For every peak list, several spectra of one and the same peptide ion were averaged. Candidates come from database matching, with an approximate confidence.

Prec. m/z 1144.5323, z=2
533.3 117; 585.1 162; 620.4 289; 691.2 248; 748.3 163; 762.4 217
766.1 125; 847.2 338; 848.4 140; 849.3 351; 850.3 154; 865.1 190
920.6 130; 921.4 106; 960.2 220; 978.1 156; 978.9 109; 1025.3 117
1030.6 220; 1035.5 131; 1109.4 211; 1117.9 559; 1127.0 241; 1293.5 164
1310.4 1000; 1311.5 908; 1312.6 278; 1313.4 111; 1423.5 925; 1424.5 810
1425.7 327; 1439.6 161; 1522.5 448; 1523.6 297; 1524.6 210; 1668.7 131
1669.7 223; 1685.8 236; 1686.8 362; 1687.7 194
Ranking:
1. EWSSLYVIC[Carbamidomethyl]DDASAASLLC[Carbamidomethyl]K	very high, 99%
PTMs: carbamidomethylation on C9 and carbamidomethylation on C19
Intensity explained: 69%
Taxon: Escherichia coli
Peak assignments: 533.3 [y4], 585.1 [b5-H2O], 620.4 [y5], 691.2 [y6], 748.3 [b6-H2O], 762.4 [y7], 766.1 [b6], 847.2 [b7-H2O], 849.3 [y8], 850.3 [y8 isotope], 865.1 [b7], 960.2 [b8-H2O], 978.1 [y18-H2O 2+ or b8], 1035.5 [y10], 1293.5 [y12-NH3], 1310.4 [y12], 1311.5 [y12 isotope], 1423.5 [y13], 1424.5 [y13 isotope], 1439.6 [b12], 1522.5 [y14], 1523.6 [y14 isotope], 1668.7 [b15 or y15-NH3], 1685.8 [y15]

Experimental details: Organism: Escherichia coli. MS/MS fragmentation: CID. Expect fragment mass errors of up to 0.5 m/z.